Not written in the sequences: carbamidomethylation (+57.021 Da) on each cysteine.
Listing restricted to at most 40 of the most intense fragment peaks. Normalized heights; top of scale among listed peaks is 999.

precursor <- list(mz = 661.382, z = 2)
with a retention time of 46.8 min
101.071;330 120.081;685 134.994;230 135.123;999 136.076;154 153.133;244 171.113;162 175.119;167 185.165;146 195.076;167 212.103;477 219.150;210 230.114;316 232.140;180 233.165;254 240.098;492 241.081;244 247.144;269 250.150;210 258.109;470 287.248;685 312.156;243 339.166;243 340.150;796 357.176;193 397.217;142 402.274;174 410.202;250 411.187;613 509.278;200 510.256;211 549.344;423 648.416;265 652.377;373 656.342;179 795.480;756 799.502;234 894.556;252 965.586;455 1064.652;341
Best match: QEVAVFVFDK(+6)K(+6), 0.99
Mods: a heavy SILAC label on K10 and a heavy SILAC label on K11 | Elemental formula: C50[13C]12H96N14O17 | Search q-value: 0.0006 | Protein match: SCY1-like protein 2 (Scyl2, Q8CFE4) | Position in protein: 59-69 | Species: Mus musculus | Residues the ladder does not order: Q1-E2
Fragment ions: 101.071 is a1; 120.081 is immonium F; 135.123 is y1-H2O; 153.133 is y1; 171.113 is int VA; 219.150 is int VF-CO; 230.114 is a2; 240.098 is b2-H2O; 241.081 is b2-NH3; 247.144 is int VF; 250.150 is int DK(+6); 258.109 is b2; 287.248 is y2; 339.166 is b3-H2O; 340.150 is b3-NH3; 357.176 is b3; 397.217 is int FDK(+6); 402.274 is y3; 410.202 is b4-H2O; 411.187 is b4-NH3; 510.256 is b5-NH3; 549.344 is y4; 648.416 is y5; 652.377 is parent-H2O++; 656.342 is b6-H2O; 795.480 is y6; 894.556 is y7; 965.586 is y8; 1064.652 is y9

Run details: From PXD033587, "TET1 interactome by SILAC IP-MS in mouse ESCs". Taxonomy: Mus musculus. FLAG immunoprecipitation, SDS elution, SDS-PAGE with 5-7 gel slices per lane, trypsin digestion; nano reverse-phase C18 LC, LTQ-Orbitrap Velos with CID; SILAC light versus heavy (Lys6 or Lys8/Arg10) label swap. Conditions of this sample: material: embryonic stem cells; silac mix: Tet1 FLAG IP (light) vs empty vector IP (heavy). The protease here was trypsin. The fragmentation method was HCD, and the measurements were made on LTQ Orbitrap Velos.